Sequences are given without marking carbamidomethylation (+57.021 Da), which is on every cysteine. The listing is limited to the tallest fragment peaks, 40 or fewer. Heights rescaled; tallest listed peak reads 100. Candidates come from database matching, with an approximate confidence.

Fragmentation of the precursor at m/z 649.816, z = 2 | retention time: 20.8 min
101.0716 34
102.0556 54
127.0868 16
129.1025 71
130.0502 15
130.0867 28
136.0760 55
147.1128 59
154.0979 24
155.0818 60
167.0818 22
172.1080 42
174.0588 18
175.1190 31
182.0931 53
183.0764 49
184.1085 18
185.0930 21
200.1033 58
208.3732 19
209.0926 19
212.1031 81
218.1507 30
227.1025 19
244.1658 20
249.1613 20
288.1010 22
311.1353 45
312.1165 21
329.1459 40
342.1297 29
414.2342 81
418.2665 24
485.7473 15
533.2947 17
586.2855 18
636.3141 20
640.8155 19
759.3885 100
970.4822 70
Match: QAEPNPEDSLAK
Confidence: secure
Runners-up: none found
PTMs: none | Theoretical neutral mass: 1297.6150 Da | Explained intensity: 68% | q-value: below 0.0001 | Protein's organism: Felis catus | Neutral mass: 1297.617 Da
Labelled peaks:
101.0716 34 a1
102.0556 54 imm. E
127.0868 16 none
129.1025 71 y1-H2O
130.0502 15 none
130.0867 28 y1-NH3
136.0760 55 none
147.1128 59 y1
154.0979 24 none
155.0818 60 none
167.0818 22 none
172.1080 42 a2
174.0588 18 none
175.1190 31 none
182.0931 53 b2-H2O
183.0764 49 b2-NH3
184.1085 18 internal PN-CO
185.0930 21 none
200.1033 58 b2
208.3732 19 none
209.0926 19 internal EP-H2O
212.1031 81 internal PN
218.1507 30 y2
227.1025 19 internal EP
244.1658 20 none
249.1613 20 none
288.1010 22 none
311.1353 45 b3-H2O
312.1165 21 b3-NH3
329.1459 40 b3
342.1297 29 internal PED
414.2342 81 none
418.2665 24 y4
485.7473 15 y9²⁺
533.2947 17 y5
586.2855 18 none
636.3141 20 none
640.8155 19 prec-H2O²⁺
759.3885 100 y7
970.4822 70 y9

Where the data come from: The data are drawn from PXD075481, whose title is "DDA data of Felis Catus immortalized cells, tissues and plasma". The sample derives from Felis catus. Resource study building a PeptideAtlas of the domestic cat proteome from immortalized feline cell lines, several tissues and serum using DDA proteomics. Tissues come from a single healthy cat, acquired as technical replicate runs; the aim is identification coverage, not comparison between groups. Sample details: material: brain tissue; health: healthy. Protein cleavage by trypsin. MS/MS on Q Exactive HF, fragmentation by HCD.